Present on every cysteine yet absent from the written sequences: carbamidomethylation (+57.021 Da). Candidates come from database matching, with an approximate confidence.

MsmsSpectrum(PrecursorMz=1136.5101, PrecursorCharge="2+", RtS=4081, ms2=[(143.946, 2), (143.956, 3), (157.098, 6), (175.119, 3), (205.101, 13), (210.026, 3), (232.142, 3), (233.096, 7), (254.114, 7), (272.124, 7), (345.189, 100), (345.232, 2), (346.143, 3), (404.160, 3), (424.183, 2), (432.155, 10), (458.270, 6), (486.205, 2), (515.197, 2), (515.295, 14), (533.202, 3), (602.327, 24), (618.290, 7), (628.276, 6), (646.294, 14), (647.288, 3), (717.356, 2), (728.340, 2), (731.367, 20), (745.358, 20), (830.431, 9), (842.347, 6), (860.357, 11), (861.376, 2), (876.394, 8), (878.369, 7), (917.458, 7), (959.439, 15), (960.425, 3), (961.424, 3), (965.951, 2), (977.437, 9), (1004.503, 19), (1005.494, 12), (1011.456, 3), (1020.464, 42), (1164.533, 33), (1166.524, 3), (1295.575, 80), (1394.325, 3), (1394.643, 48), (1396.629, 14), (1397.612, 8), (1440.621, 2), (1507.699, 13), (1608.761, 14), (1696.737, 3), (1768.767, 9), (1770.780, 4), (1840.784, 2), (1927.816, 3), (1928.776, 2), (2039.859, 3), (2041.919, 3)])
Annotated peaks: 175.119 y(1)+, 232.142 y(2)+, 345.189 y(3)+, 458.270 y(4)+, 515.295 y(5)+, 602.327 y(6)+, 731.367 y(7)+, 830.431 y(8)+, 1004.503 y(10)+, 1164.533 y(11)+, 1295.575 y(12)+, 1394.643 y(13)+, 1608.761 y(15)+, 1020.464 y(19)++, 233.096 b(2)+, 346.143 b(3)+, 878.369 b(8)+, 977.437 b(9)+, 1927.816 b(18)+, 745.358 y(14)-H2O++, 876.394 y(16)-NH3++, 1011.456 y(19)-H2O++, 486.205 b(5)-H2O+, 860.357 b(8)-H2O+, 959.439 b(9)-H2O+, 205.101 a(2)+, 254.114 int(P[Oxidation]SA-H2O), 272.124 int(P[Oxidation]SA), 432.155 int(P[Oxidation]SAC), 533.202 int(P[Oxidation]SACT)
Best candidate: TMP[Oxidation]SACTLVMCSSVESGLP[Oxidation]GR (strong, 85%) or TM[Oxidation]PSACTLVMCSSVESGLP[Oxidation]GR (very weak, 15%)
Modifications: oxidation on P3 and oxidation on P19; Calculated mass: 2271.0004 Da; Share of listed intensity explained: 77%; Bond coverage: 15 of 20; Protein's organism: Homo sapiens; Stretches of unproven order: T1-M2, S4-C6, T7-L8

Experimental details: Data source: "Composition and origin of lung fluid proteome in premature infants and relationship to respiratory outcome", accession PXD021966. Derived from Homo sapiens. The protease here was trypsin. The fragmentation method was HCD, and the measurements were made on Q Exactive.